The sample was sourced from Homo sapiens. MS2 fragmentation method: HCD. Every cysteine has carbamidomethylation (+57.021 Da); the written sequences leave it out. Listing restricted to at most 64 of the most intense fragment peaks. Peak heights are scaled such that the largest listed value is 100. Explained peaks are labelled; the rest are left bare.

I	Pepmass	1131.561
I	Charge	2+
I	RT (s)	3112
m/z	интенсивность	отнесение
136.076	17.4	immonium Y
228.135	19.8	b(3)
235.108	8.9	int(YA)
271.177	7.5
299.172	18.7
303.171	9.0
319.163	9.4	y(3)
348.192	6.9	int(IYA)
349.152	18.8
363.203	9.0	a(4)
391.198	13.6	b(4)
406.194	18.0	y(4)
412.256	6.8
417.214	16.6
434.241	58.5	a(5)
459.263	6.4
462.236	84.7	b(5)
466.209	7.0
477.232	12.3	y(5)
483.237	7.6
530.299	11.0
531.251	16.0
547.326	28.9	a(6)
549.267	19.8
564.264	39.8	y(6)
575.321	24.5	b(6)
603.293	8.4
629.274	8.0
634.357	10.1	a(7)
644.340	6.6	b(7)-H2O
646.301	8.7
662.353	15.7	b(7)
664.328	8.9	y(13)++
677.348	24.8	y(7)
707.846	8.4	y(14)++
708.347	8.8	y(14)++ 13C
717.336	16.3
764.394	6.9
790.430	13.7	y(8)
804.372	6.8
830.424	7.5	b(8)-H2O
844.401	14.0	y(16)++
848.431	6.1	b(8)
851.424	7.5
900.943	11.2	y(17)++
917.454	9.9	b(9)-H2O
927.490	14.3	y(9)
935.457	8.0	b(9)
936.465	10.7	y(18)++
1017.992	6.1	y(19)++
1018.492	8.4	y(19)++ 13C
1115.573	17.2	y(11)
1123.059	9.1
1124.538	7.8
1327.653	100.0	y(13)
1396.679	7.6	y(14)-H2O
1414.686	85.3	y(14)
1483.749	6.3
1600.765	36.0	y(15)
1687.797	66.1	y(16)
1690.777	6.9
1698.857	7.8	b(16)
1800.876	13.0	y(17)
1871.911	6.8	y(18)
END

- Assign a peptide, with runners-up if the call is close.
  {"GGIYAISWSPDSTHLLSASGDK": "99%"}